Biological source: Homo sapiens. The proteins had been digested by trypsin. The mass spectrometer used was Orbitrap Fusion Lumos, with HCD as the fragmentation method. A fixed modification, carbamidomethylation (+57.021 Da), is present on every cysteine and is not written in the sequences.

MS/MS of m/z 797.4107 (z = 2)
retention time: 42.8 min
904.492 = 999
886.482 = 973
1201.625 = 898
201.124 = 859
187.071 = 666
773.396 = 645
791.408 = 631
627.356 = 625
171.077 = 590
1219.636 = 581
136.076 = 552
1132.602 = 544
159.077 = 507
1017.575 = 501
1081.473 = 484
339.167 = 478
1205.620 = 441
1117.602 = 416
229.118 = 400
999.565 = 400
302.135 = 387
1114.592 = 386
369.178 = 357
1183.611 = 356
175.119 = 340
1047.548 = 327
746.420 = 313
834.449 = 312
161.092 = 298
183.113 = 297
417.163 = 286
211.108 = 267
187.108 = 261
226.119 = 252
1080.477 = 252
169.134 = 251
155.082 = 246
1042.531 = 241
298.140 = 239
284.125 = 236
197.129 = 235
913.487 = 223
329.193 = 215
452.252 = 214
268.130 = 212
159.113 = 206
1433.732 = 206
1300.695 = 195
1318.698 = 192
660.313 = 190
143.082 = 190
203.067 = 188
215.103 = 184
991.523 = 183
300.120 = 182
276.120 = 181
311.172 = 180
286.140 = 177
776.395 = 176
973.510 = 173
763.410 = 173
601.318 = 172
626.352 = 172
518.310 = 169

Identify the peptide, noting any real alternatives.
EVGTPHGIILDSVDAA
Probability correct: 0.99

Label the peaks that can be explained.
  904.492 b(9)
  886.482 b(9)-18
  1201.625 b(12)-18
  201.124 a(2)
  187.071 int(DA)
  773.396 b(8)-18
  791.408 b(8)
  1219.636 b(12)
  1132.602 b(11)
  159.077 int(GT)
  1017.575 b(10)
  229.118 b(2)
  999.565 b(10)-18
  302.135 int(DSV)
  1114.592 b(11)-18
  369.178 b(4)-18
  161.092 y(2)
  417.163 int(DSVD)
  211.108 b(2)-18
  187.108 int(SV)
  284.125 int(DSV-18)
  268.130 b(3)-18
  159.113 int(SV-28)
  1433.732 b(14)
  1300.695 b(13)-18
  1318.698 b(13)
  660.313 b(7)-18
  143.082 y(2)-18
  203.067 int(DS)
  215.103 int(VD)
  276.120 y(3)
  286.140 b(3)
  763.410 a(8)
  601.318 b(12)-18(2+)
  518.310 int(PHGII)

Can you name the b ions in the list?
b2, b3, b8, b9, b10, b11, b12, b13 and b14.

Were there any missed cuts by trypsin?
Missed sites: 0.

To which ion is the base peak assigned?
m/z 904.492 is identified as b(9), representing the first 9 residues (EVGTPHGII), charge 1+.